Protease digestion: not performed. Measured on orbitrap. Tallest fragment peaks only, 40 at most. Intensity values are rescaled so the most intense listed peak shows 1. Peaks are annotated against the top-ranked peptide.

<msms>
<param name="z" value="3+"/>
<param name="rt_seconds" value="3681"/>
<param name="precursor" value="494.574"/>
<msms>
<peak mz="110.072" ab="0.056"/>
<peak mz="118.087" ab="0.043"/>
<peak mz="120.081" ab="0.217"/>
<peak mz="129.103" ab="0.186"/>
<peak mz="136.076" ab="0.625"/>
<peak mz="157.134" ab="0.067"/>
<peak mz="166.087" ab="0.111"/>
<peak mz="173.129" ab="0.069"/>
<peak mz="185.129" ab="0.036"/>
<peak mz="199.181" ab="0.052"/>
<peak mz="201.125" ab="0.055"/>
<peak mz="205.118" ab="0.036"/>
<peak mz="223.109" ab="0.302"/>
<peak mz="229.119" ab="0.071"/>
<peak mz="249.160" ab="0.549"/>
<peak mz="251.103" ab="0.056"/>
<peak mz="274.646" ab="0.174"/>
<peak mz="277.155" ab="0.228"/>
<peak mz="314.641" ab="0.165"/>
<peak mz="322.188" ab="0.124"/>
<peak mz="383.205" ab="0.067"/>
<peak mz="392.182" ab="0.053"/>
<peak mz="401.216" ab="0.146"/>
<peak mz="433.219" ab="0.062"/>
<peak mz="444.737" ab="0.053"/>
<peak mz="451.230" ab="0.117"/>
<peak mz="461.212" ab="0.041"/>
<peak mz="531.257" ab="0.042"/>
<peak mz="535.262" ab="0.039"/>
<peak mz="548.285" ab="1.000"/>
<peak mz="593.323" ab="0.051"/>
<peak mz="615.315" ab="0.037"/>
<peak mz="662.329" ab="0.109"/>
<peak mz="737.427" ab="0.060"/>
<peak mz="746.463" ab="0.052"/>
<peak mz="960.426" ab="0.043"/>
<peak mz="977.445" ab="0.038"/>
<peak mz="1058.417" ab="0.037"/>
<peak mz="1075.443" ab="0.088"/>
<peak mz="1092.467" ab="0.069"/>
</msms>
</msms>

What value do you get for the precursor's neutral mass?
Computed: 1480.700 Da. Method: (m/z − 1.00728) × 3.

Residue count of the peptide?
Residue count: 12.

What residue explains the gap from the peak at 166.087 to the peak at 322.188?
The gap amounts to 156.101; the matching residue is arginine (R) at residue mass 156.101.

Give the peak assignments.
  166.087 y1
  322.188 y2
  451.230 y3
  548.285 y4
  274.646 y4 2+
  662.329 y5
  977.445 y8
  1092.467 y9
  277.155 b2
  433.219 y3-H2O
  531.257 y4-NH3
  960.426 y8-NH3
  1075.443 y9-NH3
  249.160 a2
  201.125 int. ID-CO
  229.119 int. ID
  383.205 int. PER
  392.182 int. YID
  120.081 F immonium
  136.076 Y immonium

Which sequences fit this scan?
IYIDSNNNPERF
P(correct): 99%

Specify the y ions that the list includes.
y1, y2, y3, y4, y5, y8 and y9.

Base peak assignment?
Peak at m/z 548.285, assigned y4: the last 4 residues (PERF), charge 1+.

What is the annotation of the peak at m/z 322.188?
m/z 322.188 corresponds to y2, i.e. the last 2 residues (RF), charge 1+.